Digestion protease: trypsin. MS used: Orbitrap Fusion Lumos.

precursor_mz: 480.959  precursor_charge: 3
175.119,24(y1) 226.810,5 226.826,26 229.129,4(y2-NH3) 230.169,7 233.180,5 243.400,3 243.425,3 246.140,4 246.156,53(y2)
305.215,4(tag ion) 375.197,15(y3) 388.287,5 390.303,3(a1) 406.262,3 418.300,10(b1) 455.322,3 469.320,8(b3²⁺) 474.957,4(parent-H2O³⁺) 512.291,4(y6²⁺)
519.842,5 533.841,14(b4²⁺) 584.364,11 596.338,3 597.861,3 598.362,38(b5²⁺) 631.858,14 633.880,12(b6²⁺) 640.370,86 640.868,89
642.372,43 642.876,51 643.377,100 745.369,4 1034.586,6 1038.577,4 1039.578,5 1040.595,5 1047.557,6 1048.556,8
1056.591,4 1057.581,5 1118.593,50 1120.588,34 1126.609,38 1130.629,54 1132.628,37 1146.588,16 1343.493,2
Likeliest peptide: (tmtpro)-LSK(tmtpro)EEAR
ID confidence: secure
Theoretical neutral mass: 1439.8593 Da
Share of listed intensity explained: 20%
Cleavages seen: 5 of 6
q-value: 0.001